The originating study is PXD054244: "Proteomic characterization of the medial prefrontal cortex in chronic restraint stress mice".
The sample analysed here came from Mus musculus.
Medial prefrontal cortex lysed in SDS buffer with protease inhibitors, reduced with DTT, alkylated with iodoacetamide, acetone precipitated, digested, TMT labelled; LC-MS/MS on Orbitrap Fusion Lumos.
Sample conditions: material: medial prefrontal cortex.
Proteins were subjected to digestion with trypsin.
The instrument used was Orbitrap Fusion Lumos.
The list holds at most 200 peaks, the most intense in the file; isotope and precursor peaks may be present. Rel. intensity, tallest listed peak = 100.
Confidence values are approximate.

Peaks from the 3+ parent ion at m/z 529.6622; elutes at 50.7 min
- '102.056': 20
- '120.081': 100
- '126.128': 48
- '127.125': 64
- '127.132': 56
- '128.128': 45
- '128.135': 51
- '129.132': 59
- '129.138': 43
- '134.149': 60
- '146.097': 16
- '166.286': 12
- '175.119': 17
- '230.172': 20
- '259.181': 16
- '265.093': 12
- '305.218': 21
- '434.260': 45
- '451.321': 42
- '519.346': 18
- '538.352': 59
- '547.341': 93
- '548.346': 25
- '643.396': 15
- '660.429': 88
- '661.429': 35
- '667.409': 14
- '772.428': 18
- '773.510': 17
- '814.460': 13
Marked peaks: 451.321 is y1 +K(tmtpro), 538.352 is y2 +S, 814.460 is y4 +EF, 434.260 is b1 +(tmtpro)-E, 547.341 is b2 +L, 660.429 is b3 +I, 773.510 is b4 +L, 667.409 is y3-18, 519.346 is a2, 102.056 is Imm-E, 120.081 is Imm-F, 126.128 is reporter, 127.125 is reporter, 127.132 is reporter, 128.128 is reporter, 128.135 is reporter, 129.132 is reporter, 129.138 is reporter, 134.149 is reporter, 548.346 is b2 13C, 661.429 is b3 13C
Candidate: (tmtpro)-ELILEFSK(tmtpro), 0.99
Elemental formula: C62[13C]14H125N11[15N]4O20
Theoretical neutral mass: 1585.9576 Da
Error: +4.5 ppm
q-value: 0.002
Protein: Epidermal growth factor receptor (Egfr, Q01279)
Organism: Mus musculus
Precursor neutral mass: 1585.965 Da